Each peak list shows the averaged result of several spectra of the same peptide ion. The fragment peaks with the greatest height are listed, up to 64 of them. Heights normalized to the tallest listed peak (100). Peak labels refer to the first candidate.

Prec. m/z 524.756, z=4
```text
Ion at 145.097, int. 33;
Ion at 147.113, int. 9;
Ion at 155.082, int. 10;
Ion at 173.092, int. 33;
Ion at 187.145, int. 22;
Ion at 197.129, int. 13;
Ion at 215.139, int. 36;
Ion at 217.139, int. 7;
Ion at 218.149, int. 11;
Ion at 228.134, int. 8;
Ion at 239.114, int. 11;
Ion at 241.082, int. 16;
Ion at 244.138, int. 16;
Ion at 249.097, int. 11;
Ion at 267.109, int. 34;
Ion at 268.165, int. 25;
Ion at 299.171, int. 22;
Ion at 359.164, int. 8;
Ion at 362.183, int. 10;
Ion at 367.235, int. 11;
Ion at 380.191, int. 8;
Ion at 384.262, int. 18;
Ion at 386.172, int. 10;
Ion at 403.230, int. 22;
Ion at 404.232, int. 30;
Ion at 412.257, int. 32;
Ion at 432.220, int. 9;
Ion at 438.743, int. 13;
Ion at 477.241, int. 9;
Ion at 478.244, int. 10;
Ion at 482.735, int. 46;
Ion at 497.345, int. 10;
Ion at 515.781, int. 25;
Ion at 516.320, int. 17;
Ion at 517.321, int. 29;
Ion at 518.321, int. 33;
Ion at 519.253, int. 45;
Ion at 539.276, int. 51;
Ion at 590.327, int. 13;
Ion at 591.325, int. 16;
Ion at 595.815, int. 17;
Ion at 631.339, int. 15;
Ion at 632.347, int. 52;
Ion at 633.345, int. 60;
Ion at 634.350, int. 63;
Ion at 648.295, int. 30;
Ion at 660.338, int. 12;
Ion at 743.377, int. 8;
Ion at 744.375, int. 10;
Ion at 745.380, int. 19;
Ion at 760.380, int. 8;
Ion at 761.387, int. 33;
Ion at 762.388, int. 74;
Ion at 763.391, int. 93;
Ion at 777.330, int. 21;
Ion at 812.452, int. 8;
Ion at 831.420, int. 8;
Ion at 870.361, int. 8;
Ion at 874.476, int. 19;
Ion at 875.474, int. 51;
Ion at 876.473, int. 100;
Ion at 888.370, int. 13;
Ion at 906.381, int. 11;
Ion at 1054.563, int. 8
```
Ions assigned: 239.114 a2; 249.097 b2-18; 267.109 b2; 299.171 int. LAN; 362.183 b3-18; 380.191 b3; 386.172 int. NDR; 432.220 y3; 482.735 b8(2+); 519.253 y4; 539.276 b9(2+); 595.815 b10(2+); 648.295 y5; 660.338 b11(2+); 777.330 y6; 888.370 y7-18; 906.381 y7
Suggested sequence: HELANDRQLLEEESREQ - 0.99
Mods: none
Elemental formula: C85H138N28O34
Calculated monoisotopic mass: 2094.9930 Da

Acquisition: Sample species: Escherichia coli. Fragmented using HCD.